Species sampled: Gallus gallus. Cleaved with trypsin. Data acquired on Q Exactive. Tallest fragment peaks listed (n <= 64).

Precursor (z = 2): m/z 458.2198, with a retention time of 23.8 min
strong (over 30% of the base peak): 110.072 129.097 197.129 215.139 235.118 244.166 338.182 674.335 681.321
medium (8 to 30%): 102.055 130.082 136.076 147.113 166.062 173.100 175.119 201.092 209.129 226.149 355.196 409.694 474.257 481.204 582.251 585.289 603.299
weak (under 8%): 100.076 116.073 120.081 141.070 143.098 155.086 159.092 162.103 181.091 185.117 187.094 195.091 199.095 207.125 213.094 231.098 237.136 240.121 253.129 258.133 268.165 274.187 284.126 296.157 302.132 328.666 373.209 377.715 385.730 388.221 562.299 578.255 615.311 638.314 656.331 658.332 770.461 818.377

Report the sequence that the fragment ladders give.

The precursor's neutral mass is 914.425 Da, given m/z 458.2198 and charge 2+.

From a start of water plus a proton (19.018), the y ions read from the C-terminal end:
y1 175.119: +156.101 = R
y2 338.182: +163.063 = Y
y4 582.251: +244.069 = a gap that could be D + E, or M(+15.99) + P
y5 681.321: +99.070 = V
y6 818.377: +137.056 = H
From the final y ion to the whole peptide (MH+): 97.06 = P

Reading the b ions from the N-terminus, with a proton (1.007) as the start:
b2 235.118: +234.111 = a gap that could be A + Y, or F + S, or H + P
b? 578.255: +343.137 = a gap that this step does not resolve
Delta mass, final b ion to full peptide (MH+ minus water): 319.17 = a gap that could be R + Y

Result: PHV[244.069 Da]YR, incomplete where a mass is shown.

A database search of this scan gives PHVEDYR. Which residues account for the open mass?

244.069 = ED (calculated 244.070)
Calculated mass 914.425 Da; observed 914.425 Da.

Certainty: 95%
Annotation:
175.119: y1
338.182: y2
582.251: y4
681.321: y5
818.377: y6
409.694: y6²⁺
235.118: b2
578.255: b5
207.125: a2
481.204: internal-HVED
102.055: imm E
110.072: imm H
136.076: imm Y